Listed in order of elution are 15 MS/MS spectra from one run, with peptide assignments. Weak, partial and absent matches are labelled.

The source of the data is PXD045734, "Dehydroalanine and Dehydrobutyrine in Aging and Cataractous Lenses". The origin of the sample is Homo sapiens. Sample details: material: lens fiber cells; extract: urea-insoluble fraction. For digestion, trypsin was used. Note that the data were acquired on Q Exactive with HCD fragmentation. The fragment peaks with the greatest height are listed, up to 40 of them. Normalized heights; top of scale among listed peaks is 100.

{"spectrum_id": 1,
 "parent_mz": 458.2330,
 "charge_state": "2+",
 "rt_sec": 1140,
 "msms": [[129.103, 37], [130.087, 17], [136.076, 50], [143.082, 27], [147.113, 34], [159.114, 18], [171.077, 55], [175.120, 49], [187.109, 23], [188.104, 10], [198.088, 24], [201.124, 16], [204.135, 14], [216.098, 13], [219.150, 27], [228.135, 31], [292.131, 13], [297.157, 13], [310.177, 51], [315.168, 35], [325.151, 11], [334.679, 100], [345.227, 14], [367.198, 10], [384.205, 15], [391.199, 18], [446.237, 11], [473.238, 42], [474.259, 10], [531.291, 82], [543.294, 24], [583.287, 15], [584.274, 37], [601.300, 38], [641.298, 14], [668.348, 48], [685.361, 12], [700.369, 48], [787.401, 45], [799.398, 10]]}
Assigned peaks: 129.103 [y1-H2O], 130.087 [y1-NH3], 136.076 [Y immonium], 147.113 [y1], 188.104 [a2], 198.088 [b2-H2O], 216.098 [b2], 297.157 [b3-H2O], 310.177 [y2], 315.168 [b3], 391.199 [internal-VQY], 473.238 [y3], 583.287 [y4-H2O], 584.274 [y4-NH3], 601.300 [y4], 700.369 [y5], 787.401 [y6]
Sequences that fit:
- [+57.0215]-ASVQYYK 0.90
Elemental formula: C42H62N10O13; Monoisotopic mass: 914.4498 Da; Mass error: +1.8 ppm; Cleavages seen: 6 of 6; Observed mass: 914.451 Da

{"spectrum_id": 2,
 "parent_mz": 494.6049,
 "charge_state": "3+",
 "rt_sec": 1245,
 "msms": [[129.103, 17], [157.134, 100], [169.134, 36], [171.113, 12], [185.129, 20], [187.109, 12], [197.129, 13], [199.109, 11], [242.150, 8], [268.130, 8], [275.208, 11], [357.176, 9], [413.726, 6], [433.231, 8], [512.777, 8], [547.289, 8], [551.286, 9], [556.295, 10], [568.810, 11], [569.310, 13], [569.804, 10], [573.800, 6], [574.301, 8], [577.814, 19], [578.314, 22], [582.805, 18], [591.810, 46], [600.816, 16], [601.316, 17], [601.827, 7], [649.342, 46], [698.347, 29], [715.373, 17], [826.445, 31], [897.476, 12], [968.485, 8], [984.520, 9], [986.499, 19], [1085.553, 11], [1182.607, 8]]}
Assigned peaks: 129.103 [y1-H2O], 157.134 [a2], 185.129 [b2], 433.231 [y11^3], 649.342 [y11^2], 897.476 [y7], 984.520 [y8]
Sequences that fit:
- LAALESSIEQRLK with an aluminium ion in place of three protons (+23.958 Da); the site is not settled 0.25
Observed mass: 1480.793 Da

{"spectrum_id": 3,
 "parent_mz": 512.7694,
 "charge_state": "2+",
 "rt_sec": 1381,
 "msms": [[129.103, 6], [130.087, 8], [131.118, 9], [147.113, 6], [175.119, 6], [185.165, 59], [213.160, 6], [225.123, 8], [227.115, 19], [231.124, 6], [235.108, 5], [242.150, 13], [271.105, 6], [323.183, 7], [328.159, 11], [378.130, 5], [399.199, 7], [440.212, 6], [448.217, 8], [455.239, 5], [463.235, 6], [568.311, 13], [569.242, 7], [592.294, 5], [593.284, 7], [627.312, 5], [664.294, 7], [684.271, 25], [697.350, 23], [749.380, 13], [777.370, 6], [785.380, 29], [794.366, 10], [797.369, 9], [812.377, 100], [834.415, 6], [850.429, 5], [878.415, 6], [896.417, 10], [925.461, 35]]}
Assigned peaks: 129.103 [y1-H2O], 130.087 [y1-NH3], 147.113 [y1], 185.165 [a2], 213.160 [b2], 463.235 [y8^2], 664.294 [b6], 697.350 [y6], 749.380 [a7], 777.370 [b7], 794.366 [y7-H2O], 812.377 [y7], 925.461 [y8]
Sequences that fit:
- VIDEANLTK, carrying a sodium ion in place of a proton (+21.982 Da) at an undetermined site 0.90
Observed mass: 1023.524 Da

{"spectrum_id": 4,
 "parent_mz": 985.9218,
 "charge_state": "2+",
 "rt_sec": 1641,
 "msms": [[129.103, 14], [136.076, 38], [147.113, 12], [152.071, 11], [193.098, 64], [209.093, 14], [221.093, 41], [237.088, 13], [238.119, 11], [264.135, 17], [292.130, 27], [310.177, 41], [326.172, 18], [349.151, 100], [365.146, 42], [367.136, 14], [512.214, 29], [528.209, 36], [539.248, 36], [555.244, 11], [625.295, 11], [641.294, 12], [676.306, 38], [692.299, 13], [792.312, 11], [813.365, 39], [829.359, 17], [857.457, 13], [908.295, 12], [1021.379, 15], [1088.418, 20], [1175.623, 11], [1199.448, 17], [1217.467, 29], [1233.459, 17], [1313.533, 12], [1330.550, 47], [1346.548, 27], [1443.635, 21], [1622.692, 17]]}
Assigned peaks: no assignments
Sequences that fit: no confident match
Observed mass: 1969.829 Da

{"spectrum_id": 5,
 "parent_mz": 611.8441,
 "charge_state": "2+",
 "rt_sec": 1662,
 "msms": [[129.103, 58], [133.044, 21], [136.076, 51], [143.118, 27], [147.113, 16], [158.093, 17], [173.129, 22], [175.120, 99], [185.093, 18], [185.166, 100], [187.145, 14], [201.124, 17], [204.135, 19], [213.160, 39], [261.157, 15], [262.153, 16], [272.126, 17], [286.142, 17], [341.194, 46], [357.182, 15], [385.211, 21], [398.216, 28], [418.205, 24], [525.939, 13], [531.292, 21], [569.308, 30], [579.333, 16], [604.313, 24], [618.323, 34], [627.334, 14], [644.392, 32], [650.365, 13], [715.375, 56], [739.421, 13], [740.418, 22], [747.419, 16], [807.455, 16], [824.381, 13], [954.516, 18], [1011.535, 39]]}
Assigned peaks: 129.103 [y1-H2O], 147.113 [y1], 185.166 [a2], 204.135 [y2], 213.160 [b2], 272.126 [internal-GDV], 286.142 [internal-LGD], 385.211 [b4], 398.216 [y3]
Sequences that fit:
- VLGDVIEVH[+57.0215]GK 0.50
- VLGDVIE[+57.0215]VHGK 0.15
Observed mass: 1221.674 Da

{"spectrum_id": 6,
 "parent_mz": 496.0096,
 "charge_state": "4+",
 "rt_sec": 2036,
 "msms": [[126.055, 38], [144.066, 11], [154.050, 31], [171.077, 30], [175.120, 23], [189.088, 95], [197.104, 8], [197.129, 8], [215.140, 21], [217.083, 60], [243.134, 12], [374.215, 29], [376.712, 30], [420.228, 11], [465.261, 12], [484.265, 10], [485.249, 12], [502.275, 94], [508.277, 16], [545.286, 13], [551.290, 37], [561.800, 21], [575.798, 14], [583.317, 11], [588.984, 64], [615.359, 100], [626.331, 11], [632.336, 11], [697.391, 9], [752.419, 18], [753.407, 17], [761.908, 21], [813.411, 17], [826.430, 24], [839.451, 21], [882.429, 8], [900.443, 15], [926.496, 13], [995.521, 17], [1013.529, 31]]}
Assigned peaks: 175.120 [y1], 189.088 [a2], 215.140 [internal-Q[+0.9840]L-CO], 217.083 [b2], 243.134 [internal-Q[+0.9840]L], 374.215 [y3], 376.712 [y6^2], 420.228 [y7^2], 465.261 [y12^3], 484.265 [y4-H2O], 485.249 [y4-NH3], 502.275 [y4], 508.277 [y13^3], 551.290 [y14^3], 588.984 [y15^3], 615.359 [y5], 697.391 [y12^2], 752.419 [y6], 761.908 [y13^2], 826.430 [y14^2], 839.451 [y7]
Sequences that fit:
- SQ[+0.9840]LEEGREVLSHLQAQR 0.98
Elemental formula: C82H137N27O30; Monoisotopic mass: 1980.0025 Da; Mass error: +3.4 ppm; Cleavages seen: 10 of 16; Observed mass: 1980.009 Da

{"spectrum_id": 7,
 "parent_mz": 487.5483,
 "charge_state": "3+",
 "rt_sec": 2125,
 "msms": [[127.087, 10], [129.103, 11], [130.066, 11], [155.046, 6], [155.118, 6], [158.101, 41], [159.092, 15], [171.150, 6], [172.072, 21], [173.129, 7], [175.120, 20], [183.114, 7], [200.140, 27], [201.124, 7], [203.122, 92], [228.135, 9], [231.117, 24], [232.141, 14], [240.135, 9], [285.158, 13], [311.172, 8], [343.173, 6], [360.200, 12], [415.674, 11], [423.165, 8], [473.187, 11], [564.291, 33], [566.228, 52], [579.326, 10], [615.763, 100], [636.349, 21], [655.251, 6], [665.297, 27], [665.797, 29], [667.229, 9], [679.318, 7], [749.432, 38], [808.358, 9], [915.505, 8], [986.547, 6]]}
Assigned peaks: 159.092 [W immonium], 175.120 [y1], 203.122 [a2], 231.117 [b2], 232.141 [y2], 343.173 [y3-NH3], 360.200 [y3], 415.674 [y7^2], 473.187 [y8^2], 564.291 [y5], 566.228 [y9^2], 615.763 [y10^2], 665.297 [y11^2], 665.797 [y11^2 M+1], 679.318 [y6]
Sequences that fit:
- MVVWDEDGFQGR, carrying a sodium ion in place of a proton (+21.982 Da) at an undetermined site 0.90
Observed mass: 1459.623 Da

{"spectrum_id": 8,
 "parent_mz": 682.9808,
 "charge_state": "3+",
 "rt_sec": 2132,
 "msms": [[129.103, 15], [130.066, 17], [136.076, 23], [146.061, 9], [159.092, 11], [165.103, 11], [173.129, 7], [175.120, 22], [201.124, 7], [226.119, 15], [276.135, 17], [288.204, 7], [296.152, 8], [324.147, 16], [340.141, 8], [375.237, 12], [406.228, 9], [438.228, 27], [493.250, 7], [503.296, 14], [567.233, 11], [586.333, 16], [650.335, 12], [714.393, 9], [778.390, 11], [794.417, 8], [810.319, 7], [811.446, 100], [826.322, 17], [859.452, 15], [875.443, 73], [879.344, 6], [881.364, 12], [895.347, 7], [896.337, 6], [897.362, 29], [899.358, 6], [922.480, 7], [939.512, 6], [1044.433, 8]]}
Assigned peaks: 159.092 [W immonium], 173.129 [internal-SL-CO], 175.120 [y1], 201.124 [internal-SL], 226.119 [internal-QP], 276.135 [internal-FQ], 288.204 [y2], 296.152 [a2], 324.147 [b2], 375.237 [y3], 406.228 [y7-CH4SO^2], 438.228 [y7^2], 493.250 [y8-H2O^2], 503.296 [y4], 567.233 [b4], 586.333 [y5-CH4SO], 650.335 [y5], 714.393 [y6-CH4SO], 778.390 [y6], 811.446 [y7-CH4SO], 826.322 [b6], 875.443 [y7], 897.362 [b7], 1044.433 [b8]
Sequences that fit:
- HWNEW[+15.9949]GAFQPQM[+15.9949]QSLR 0.70
Observed mass: 2045.921 Da

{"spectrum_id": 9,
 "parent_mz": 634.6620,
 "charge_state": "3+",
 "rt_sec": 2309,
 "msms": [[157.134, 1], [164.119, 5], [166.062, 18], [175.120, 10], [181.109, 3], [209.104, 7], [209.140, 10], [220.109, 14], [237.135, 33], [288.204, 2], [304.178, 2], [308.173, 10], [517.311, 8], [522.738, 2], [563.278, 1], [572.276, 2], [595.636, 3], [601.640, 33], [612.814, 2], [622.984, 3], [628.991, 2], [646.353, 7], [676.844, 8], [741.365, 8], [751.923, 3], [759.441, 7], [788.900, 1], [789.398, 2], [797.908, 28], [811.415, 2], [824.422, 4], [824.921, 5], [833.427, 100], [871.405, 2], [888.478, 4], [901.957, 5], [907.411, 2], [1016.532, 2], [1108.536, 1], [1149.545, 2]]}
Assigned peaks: no assignments
Sequences that fit: no confident match
Observed mass: 1900.964 Da

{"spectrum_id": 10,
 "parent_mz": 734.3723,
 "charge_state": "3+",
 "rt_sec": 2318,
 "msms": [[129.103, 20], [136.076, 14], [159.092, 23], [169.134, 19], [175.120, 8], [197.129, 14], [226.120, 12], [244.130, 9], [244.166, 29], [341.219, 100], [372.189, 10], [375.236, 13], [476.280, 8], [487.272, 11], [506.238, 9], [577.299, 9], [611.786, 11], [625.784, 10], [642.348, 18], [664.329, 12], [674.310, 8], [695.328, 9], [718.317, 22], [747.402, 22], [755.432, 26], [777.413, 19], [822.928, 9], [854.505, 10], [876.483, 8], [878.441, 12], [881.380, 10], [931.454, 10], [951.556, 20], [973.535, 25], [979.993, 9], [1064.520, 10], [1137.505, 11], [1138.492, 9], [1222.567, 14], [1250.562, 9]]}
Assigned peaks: 129.103 [y1-H2O], 159.092 [W immonium], 169.134 [internal-PV-CO], 197.129 [internal-PV], 226.120 [b2-H2O], 244.130 [b2], 244.166 [y2], 341.219 [y3], 372.189 [b3], 476.280 [y9^2], 625.784 [b10^2], 642.348 [y6], 674.310 [b11^2], 695.328 [b5], 755.432 [y7], 854.505 [y8], 951.556 [y9], 1222.567 [a10], 1250.562 [b10]
Sequences that fit:
- DKQWHLEGSFPVLATEPPK plus a sodium ion in place of a proton (+21.982 Da), site not determined 0.90
Observed mass: 2200.095 Da

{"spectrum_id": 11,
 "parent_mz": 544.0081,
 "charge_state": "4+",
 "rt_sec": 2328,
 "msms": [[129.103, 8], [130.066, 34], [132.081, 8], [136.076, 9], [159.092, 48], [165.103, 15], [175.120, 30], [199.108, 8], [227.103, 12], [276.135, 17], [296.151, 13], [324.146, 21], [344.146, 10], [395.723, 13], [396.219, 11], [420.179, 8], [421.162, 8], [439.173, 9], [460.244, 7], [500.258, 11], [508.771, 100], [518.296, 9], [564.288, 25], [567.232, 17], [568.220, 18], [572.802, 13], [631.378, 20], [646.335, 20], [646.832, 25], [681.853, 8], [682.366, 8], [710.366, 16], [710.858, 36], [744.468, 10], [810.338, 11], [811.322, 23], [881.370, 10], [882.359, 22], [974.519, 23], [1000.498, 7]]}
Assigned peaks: 159.092 [W immonium], 175.120 [y1], 199.108 [internal-PQ[+0.9840]-CO], 227.103 [internal-PQ[+0.9840]], 276.135 [internal-FQ], 296.151 [a2], 324.146 [b2], 395.723 [y6^2], 421.162 [b3-H2O], 439.173 [b3], 460.244 [y7^2], 500.258 [y8-NH3^2], 508.771 [y8^2], 564.288 [y9-NH3^2], 568.220 [b4], 572.802 [y9^2], 646.335 [y10^2], 646.832 [y10^2 M+1], 681.853 [y11^2], 710.366 [y12^2], 811.322 [b6], 882.359 [b7]
Sequences that fit:
- HWN[+0.9840]EWGAFQPQ[+0.9840]MQSLRR 0.75
- HWN[+0.9840]EWGAFQPQMQ[+0.9840]SLRR 0.25
Observed mass: 2172.003 Da

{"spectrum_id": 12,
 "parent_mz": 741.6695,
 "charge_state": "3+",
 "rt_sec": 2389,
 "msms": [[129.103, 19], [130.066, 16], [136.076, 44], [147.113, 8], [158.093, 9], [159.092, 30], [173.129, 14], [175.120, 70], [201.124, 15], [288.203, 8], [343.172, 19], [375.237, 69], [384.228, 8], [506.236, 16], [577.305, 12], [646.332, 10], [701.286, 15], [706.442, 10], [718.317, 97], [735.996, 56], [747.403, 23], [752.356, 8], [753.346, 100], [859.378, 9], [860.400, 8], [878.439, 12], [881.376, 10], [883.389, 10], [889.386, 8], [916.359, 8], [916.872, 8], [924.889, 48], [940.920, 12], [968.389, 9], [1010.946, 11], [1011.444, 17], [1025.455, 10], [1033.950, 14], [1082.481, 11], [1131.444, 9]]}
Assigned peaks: no assignments
Sequences that fit: no confident match
Observed mass: 2221.987 Da

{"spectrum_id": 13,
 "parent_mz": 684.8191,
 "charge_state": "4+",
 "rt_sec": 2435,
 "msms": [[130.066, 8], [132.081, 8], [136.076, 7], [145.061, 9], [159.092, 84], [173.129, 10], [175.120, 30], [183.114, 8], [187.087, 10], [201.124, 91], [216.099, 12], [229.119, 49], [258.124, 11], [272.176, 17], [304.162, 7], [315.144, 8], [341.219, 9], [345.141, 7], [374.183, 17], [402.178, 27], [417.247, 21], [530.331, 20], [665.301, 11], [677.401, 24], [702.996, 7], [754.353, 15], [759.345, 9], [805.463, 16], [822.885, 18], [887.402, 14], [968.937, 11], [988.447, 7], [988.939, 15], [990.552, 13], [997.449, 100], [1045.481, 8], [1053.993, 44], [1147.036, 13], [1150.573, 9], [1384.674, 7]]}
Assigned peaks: no assignments
Sequences that fit: none found
Observed mass: 2735.247 Da

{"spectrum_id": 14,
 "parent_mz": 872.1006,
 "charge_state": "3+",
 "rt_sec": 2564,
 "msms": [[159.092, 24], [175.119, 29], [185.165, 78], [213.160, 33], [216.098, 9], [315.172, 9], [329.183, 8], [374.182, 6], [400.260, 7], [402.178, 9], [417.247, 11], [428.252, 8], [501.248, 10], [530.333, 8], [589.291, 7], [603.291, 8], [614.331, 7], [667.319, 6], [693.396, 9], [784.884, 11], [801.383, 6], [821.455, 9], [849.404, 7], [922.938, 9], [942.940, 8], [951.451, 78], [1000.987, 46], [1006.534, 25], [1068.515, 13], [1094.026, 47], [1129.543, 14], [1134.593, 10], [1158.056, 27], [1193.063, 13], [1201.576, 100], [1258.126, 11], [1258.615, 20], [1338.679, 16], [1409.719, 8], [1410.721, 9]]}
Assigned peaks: 159.092 [W immonium], 175.119 [y1], 185.165 [a2], 213.160 [b2], 216.098 [internal-SGA], 329.183 [internal-LSGA], 400.260 [a5], 402.178 [internal-SGAW], 417.247 [y3], 428.252 [b5], 530.333 [y4], 603.291 [b11^2], 614.331 [b6], 667.319 [b13^2], 693.396 [y5], 801.383 [y21^3], 821.455 [y6], 849.404 [y14^2], 922.938 [y15^2], 942.940 [y16-NH3^2], 951.451 [y16^2], 1000.987 [y17^2], 1006.534 [y8], 1068.515 [b10], 1094.026 [y18^2], 1129.543 [y19^2], 1134.593 [y9], 1158.056 [y20^2], 1193.063 [y21-NH3^2], 1201.576 [y21^2], 1338.679 [y11], 1409.719 [y12], 1410.721 [y12 M+1]
Sequences that fit:
- VLSGAWVGFEHAGFQGQQYILER with a sodium ion in place of a proton (+21.982 Da); the site is not settled 0.90
Observed mass: 2613.280 Da

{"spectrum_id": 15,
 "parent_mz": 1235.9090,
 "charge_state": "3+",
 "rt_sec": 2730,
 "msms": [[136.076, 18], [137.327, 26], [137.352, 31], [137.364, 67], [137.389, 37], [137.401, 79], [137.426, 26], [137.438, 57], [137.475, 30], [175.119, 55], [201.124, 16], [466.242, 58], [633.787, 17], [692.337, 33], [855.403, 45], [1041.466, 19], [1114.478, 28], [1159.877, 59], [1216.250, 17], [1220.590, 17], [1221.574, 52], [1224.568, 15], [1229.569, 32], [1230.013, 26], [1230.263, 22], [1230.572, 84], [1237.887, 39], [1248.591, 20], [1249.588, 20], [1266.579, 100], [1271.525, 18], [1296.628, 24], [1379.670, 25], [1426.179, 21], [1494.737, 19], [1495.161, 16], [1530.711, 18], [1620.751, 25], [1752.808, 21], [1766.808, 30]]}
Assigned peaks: 136.076 [Y immonium], 175.119 [y1], 201.124 [a2], 466.242 [y3], 633.787 [y10^2], 692.337 [y5], 855.403 [y6], 1041.466 [y8], 1114.478 [b10], 1159.877 [y29^3], 1220.590 [b21^2], 1266.579 [y10], 1296.628 [y21^2], 1379.670 [y11], 1426.179 [b25^2], 1620.751 [b28^2]
Sequences that fit:
- VEGGTWAVYERPNFAGYMYILPQGEYPEYQR + a sodium ion in place of a proton (+21.982 Da) (site open) 0.40
Observed mass: 3704.705 Da